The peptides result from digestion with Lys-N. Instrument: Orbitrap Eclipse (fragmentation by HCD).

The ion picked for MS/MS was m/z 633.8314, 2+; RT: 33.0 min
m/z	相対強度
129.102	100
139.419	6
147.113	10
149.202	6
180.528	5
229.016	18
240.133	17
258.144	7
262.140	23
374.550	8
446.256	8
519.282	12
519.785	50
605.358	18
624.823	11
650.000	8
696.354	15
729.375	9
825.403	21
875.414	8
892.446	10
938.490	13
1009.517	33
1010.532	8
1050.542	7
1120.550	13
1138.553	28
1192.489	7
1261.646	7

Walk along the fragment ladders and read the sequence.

Precursor record: m/z 633.8314 | charge 2+ | neutral mass 1265.648 Da.

y series, C-terminal residue first, counted from water plus a proton (19.018):
y1 147.113: +128.095 = K
y2 262.140: +115.027 = D
y 696.354: +434.214 = a stretch that the mass alone does not identify
y 825.403: +129.049 = E
y 938.490: +113.087 = L/I
y 1009.517: +71.027 = A
y 1138.553: +129.036 = E
Subtracting the last y ion from MH+: 128.10 = K

b series from the N-terminal end, starting value H+ (1.007):
b2 258.144: +257.137 = a mass that would fit E + K, or R + T
b 729.375: +471.231 = a stretch that the mass alone does not identify
b 892.446: +163.071 = Y
b 1120.550: +228.104 = a mass that would fit D + L/I, or E + V, or M + P, or N + N
Last b -> MH+ - H2O (whole peptide): 128.09 = K

b 729.375 plus y 696.354 differs from the neutral mass plus two protons by 158.07 = a mass that would fit A + S, or G + T
b 892.446 plus y 262.140 differs from the neutral mass plus two protons by 113.08 = L/I

Putting the steps together: KEALE<158.07>YLDK. This is not a full sequence. Leu and Ile weigh the same, so both are written L.

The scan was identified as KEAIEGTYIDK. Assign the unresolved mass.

GT accounts for the 158.07 gap (calc. 158.069).
Calculated mass 1265.650 Da; observed 1265.648 Da.

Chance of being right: 0.99
Peaks accounted for: 147.113: y1, 262.140: y2, 696.354: y6, 825.403: y7, 938.490: y8, 1009.517: y9, 1138.553: y10, 258.144: b2, 729.375: b7, 892.446: b8, 1120.550: b10, 129.102: y1-H2O, 240.133: b2-H2O, 875.414: b8-NH3, 624.823: precursor-H2O 2+